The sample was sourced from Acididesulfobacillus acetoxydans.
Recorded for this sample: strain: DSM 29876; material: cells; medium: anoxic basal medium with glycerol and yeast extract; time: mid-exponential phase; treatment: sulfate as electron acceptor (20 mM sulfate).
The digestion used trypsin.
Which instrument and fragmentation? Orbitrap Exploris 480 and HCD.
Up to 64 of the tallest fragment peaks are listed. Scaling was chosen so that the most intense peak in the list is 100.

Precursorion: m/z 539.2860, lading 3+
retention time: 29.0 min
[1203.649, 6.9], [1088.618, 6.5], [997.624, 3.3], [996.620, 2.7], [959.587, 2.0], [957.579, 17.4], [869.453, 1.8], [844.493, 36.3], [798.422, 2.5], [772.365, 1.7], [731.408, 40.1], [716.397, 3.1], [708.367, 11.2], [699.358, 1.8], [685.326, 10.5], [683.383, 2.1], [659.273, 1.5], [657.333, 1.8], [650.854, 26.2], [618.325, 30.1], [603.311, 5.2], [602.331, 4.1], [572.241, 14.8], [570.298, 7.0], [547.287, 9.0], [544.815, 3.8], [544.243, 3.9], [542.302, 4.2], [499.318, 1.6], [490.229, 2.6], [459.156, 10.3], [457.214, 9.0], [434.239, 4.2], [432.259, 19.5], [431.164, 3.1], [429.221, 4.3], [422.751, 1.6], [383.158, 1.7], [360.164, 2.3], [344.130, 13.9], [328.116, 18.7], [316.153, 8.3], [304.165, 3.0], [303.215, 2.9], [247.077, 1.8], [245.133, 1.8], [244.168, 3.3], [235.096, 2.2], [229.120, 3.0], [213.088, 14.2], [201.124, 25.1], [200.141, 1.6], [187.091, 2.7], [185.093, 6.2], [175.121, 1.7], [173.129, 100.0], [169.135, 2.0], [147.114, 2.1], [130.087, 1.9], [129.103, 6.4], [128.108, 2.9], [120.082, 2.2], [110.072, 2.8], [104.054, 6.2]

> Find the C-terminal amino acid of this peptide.
Lysine (K).

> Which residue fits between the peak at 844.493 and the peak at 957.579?
The step is 113.086; leucine or isoleucine (L/I) has residue mass 113.084 and matches it.

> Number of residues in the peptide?
Residue count: 14.

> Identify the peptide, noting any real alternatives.
SLDPDMLLIADERK (prob. 99%)

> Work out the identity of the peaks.
y1 (147.114), y2 (303.215), y3 (432.259), y4 (547.287), y5 (618.325), y6 (731.408), y7 (844.493), y7++ (422.751), y8 (957.579), y9 (1088.618), y9++ (544.815), y10 (1203.649), y10++ (602.331), y11++ (650.854), y11+++ (434.239), y12++ (708.367), b2 (201.124), b3 (316.153), b6 (659.273), b7 (772.365), y1-H2O (129.103), y1-NH3 (130.087), y12-H2O++ (699.358), a2 (173.129), internal DP-CO (185.093), internal DP (213.088), internal LD (229.120), internal ML (245.133), internal DM (247.077), internal DPD (328.116), internal PDM (344.130), internal DML (360.164), internal PDML (457.214), internal DPDM (459.156), internal PDMLL (570.298), internal PDMLLI (683.383), imm. M (104.054)